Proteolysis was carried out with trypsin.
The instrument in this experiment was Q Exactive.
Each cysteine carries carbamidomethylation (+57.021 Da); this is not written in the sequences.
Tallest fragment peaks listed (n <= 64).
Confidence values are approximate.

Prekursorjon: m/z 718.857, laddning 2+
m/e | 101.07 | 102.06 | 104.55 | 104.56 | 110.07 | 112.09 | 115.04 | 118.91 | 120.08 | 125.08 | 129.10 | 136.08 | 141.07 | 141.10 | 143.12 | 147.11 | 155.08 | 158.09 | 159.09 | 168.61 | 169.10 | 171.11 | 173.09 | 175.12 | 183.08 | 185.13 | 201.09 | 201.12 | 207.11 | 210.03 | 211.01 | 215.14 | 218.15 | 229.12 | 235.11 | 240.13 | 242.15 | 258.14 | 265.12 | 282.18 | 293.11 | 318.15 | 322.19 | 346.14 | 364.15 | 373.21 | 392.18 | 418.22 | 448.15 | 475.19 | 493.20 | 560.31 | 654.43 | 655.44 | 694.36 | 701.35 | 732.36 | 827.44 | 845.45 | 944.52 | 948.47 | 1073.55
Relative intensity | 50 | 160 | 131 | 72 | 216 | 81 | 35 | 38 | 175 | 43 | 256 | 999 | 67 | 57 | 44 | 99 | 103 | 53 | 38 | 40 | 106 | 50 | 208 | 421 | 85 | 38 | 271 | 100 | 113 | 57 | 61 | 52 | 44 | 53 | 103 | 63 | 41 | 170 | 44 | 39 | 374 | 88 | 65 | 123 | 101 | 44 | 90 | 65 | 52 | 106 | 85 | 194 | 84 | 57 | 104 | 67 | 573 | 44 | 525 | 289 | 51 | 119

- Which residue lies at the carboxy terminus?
  Arginine, i.e. R.

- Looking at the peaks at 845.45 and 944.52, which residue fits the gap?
  Measured gap 99.07 versus residue mass 99.07: a match to valine (V).

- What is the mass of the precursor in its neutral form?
  It comes to 1435.699 Da, via (m/z − 1.00728) × 2.

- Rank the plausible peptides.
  {"EAYEVLGDEQKR": "99%"}

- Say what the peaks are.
  175.12 (y1), 560.31 (y4), 732.36 (y6), 845.45 (y7), 944.52 (y8), 1073.55 (y9), 201.09 (b2), 364.15 (b3), 493.20 (b4), 158.09 (y1-NH3), 827.44 (y7-H2O), 183.08 (b2-H2O), 346.14 (b3-H2O), 475.19 (b4-H2O), 102.06 (a1), 173.09 (a2), 143.12 (internal LG-CO), 171.11 (internal LG), 201.12 (internal EV-CO), 207.11 (internal AY-CO), 229.12 (internal EV), 235.11 (internal AY), 265.12 (internal YE-CO), 293.11 (internal YE), 392.18 (internal YEV), 101.07 (imm. Q), 112.09 (imm. R-NH3), 136.08 (imm. Y)

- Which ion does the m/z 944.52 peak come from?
  The annotation at m/z 944.52 is y8, which stands for the last 8 residues (VLGDEQKR), charge 1+.

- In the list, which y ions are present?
  y1, y4, y6, y7, y8 and y9.

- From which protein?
  Chaperone protein DnaJ (dnaJ, Q7WGI5), residues 52 to 63.